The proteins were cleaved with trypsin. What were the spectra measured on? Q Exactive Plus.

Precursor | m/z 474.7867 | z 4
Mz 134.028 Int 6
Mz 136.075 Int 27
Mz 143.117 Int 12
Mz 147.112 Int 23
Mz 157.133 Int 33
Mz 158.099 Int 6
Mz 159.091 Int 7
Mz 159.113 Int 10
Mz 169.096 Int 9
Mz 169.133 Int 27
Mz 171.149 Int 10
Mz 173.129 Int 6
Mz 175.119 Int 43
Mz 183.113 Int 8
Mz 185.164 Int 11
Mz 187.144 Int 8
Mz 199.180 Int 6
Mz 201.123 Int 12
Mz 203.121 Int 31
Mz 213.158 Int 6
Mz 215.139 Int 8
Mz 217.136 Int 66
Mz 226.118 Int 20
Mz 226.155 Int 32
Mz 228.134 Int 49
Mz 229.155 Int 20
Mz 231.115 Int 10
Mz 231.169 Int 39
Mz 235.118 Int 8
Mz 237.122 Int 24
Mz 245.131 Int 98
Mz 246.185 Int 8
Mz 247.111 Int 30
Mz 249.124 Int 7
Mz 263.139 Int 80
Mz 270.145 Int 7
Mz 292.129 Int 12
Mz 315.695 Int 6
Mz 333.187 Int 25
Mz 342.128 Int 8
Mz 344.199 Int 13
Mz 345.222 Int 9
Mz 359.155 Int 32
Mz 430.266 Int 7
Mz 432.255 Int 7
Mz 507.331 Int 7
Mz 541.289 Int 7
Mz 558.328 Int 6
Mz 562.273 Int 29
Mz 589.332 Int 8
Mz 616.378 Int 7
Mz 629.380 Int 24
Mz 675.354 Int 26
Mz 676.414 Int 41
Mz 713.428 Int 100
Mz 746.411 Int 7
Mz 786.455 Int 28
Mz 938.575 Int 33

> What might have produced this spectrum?
- GKGTTITSVLPKPALVASR (0.99)

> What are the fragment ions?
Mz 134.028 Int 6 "?"
Mz 136.075 Int 27 "?"
Mz 143.117 Int 12 "?"
Mz 147.112 Int 23 "?"
Mz 157.133 Int 33 "?"
Mz 158.099 Int 6 "?"
Mz 159.091 Int 7 "?"
Mz 159.113 Int 10 "?"
Mz 169.096 Int 9 "b2-NH3"
Mz 169.133 Int 27 "?"
Mz 171.149 Int 10 "?"
Mz 173.129 Int 6 "?"
Mz 175.119 Int 43 "y1"
Mz 183.113 Int 8 "?"
Mz 185.164 Int 11 "?"
Mz 187.144 Int 8 "?"
Mz 199.180 Int 6 "?"
Mz 201.123 Int 12 "?"
Mz 203.121 Int 31 "?"
Mz 213.158 Int 6 "?"
Mz 215.139 Int 8 "?"
Mz 217.136 Int 66 "?"
Mz 226.118 Int 20 "b3-NH3"
Mz 226.155 Int 32 "?"
Mz 228.134 Int 49 "?"
Mz 229.155 Int 20 "?"
Mz 231.115 Int 10 "?"
Mz 231.169 Int 39 "?"
Mz 235.118 Int 8 "?"
Mz 237.122 Int 24 "?"
Mz 245.131 Int 98 "?"
Mz 246.185 Int 8 "?"
Mz 247.111 Int 30 "?"
Mz 249.124 Int 7 "?"
Mz 263.139 Int 80 "?"
Mz 270.145 Int 7 "?"
Mz 292.129 Int 12 "?"
Mz 315.695 Int 6 "?"
Mz 333.187 Int 25 "y3"
Mz 342.128 Int 8 "?"
Mz 344.199 Int 13 "b4"
Mz 345.222 Int 9 "?"
Mz 359.155 Int 32 "?"
Mz 430.266 Int 7 "?"
Mz 432.255 Int 7 "y4"
Mz 507.331 Int 7 "internal PKPAL"
Mz 541.289 Int 7 "b6-NH3"
Mz 558.328 Int 6 "b6"
Mz 562.273 Int 29 "?"
Mz 589.332 Int 8 "?"
Mz 616.378 Int 7 "y6"
Mz 629.380 Int 24 "?"
Mz 675.354 Int 26 "?"
Mz 676.414 Int 41 "?"
Mz 713.428 Int 100 "y7"
Mz 746.411 Int 7 "b8"
Mz 786.455 Int 28 "?"
Mz 938.575 Int 33 "y9"

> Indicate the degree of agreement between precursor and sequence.
The deviation from the calculated m/z of 474.7874 is -1.4 ppm.

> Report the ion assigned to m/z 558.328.
The peak at m/z 558.328 is b6: the first 6 residues (GKGTTI), charge 1+.

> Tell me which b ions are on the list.
b4, b6 and b8.